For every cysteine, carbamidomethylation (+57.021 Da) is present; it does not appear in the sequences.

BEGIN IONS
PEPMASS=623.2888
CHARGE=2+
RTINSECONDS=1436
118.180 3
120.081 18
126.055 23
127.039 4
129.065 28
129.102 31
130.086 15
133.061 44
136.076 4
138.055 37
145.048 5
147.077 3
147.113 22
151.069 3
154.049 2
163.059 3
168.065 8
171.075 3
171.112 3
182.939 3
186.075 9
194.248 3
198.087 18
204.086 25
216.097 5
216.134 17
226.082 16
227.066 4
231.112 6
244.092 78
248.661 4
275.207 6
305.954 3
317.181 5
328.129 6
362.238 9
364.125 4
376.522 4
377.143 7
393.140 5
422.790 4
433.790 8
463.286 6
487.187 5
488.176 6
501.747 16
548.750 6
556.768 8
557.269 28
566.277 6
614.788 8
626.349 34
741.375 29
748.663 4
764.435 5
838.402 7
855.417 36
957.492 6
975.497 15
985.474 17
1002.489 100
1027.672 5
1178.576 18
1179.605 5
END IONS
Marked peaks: Imm-F at 120.081, y1-H2O at 129.102, y1-NH3 at 130.086, Imm-Y at 136.076, y1 at 147.113, a2 at 216.097, int SK at 216.134, b2-H2O at 226.082, b2-NH3 at 227.066, b2 at 244.092, y2 at 275.207, int TSK at 317.181, y3 at 362.238, int FND at 377.143, int NDY at 393.140, y4 at 463.286, b4-H2O at 487.187, b4-NH3 at 488.176, y8++ at 501.747, y5 at 626.349, y6 at 741.375, y7 at 855.417, y8 at 1002.489
Match: NQ(deam)FNDYTSKK
Reliability: 60%
Not ruled out: N(deam)QFNDYTSKK - 35%
Too few site-determining ions to place the modification firmly.
From protein: Cholinesterase (BCHE, P06276); Measured neutral mass: 1244.563 Da

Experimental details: The sample is from Homo sapiens. Proteolytic enzyme: trypsin. Fragmentation used: HCD.